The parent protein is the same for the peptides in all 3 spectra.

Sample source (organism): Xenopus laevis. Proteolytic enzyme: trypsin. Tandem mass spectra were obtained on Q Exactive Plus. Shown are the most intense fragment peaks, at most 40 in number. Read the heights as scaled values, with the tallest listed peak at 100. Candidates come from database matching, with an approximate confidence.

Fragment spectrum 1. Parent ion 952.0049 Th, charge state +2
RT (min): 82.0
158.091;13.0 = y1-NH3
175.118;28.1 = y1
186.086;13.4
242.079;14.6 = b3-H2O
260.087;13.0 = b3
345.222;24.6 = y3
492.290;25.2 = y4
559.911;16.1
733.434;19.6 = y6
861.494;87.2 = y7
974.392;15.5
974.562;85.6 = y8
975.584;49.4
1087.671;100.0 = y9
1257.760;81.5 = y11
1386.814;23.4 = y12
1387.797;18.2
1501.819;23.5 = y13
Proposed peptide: DGSAADEGLLLQQLFAVR - 90%

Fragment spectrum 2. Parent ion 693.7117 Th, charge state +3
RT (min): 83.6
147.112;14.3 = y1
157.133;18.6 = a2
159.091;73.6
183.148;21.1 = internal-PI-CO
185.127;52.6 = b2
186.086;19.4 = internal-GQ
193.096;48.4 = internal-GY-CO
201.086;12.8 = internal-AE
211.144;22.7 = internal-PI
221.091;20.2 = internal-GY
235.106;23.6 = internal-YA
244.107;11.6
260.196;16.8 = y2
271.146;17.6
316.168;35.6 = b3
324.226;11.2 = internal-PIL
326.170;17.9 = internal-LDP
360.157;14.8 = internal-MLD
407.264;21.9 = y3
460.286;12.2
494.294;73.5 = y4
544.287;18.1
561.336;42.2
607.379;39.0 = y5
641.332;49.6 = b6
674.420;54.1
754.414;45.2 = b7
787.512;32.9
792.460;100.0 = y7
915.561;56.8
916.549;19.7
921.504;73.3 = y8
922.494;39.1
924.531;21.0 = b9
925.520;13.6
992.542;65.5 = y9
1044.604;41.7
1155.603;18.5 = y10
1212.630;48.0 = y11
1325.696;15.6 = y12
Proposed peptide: IAMLDPILGYAEGQISFLK - 99%

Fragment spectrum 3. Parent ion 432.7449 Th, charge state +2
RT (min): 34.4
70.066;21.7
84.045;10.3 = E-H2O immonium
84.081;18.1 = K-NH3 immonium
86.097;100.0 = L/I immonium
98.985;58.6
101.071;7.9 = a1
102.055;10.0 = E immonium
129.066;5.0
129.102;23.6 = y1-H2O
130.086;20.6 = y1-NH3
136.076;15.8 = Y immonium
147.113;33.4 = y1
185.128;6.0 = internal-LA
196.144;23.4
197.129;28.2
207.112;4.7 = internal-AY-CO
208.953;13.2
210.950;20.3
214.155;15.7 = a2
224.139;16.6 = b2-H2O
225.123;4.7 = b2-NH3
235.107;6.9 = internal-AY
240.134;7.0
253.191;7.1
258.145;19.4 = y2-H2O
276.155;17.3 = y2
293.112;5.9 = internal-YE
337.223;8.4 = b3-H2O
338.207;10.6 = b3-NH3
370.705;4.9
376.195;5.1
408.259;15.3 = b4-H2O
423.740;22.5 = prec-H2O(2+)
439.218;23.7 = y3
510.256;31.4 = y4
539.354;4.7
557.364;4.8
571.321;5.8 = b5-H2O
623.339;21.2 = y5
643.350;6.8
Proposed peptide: QLLAYEK - 99%

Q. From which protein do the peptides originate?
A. DCC-interacting protein 13-beta (appl2.L, Q642Q2).

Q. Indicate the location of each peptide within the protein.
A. QLLAYEK (64-70), IAMLDPILGYAEGQISFLK (194-212), DGSAADEGLLLQQLFAVR (479-496).

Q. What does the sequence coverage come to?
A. The peptides include 44 of the 662 residues of the protein (7%).